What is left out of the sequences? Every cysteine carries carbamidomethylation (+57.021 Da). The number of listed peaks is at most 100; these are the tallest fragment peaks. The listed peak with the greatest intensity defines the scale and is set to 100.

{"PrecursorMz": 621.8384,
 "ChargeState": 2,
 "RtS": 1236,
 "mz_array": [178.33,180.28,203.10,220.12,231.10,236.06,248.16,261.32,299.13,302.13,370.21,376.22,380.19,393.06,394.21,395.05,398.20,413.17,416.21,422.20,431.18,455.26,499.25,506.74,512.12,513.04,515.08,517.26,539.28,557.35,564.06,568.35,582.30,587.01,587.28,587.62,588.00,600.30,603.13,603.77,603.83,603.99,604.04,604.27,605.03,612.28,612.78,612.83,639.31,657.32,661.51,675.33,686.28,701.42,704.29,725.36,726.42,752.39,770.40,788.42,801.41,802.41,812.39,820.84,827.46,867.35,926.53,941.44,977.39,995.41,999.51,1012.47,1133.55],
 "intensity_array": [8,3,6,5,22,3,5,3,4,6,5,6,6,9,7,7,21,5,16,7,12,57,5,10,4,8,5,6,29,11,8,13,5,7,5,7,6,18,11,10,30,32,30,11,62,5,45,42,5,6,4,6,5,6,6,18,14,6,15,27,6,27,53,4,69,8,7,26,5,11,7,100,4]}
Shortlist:
#1 GGTTVTTGLPNPK	0.99
Modified residues: none; Elemental formula: C53H91N15O19; Calculated mass: 1241.6616 Da; Bond coverage: 6 of 12; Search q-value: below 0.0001; Order not fixed by the main ion series: G1-T4, T7-G8, P10-N11, P12-K13
Peaks accounted for:
b_4-18: 299.13
b_5-18: 398.20
b_5: 416.21
y_4: 455.26
b_6-18: 499.25
b_6: 517.26
y_5: 568.35
b_7-18: 600.30
precursor-18(2+): 612.83
b_8-18: 657.32
b_8: 675.33
y_7: 726.42
b_9-18: 770.40
b_9: 788.42
y_8: 827.46
y_9: 926.53
b_11: 999.51

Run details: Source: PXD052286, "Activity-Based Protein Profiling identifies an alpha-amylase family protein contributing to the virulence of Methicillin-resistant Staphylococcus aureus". The sample under study is from Staphylococcus aureus. Conditions of this sample: strain: USA300 JE2; material: cells; medium: tryptic soy agar with 100 mM MgCl2; time: 24 h growth; extract: streptavidin enrichment of probe-labelled proteins. The digestion used trypsin. Peptides were fragmented with CID and the spectra were recorded on LTQ Orbitrap.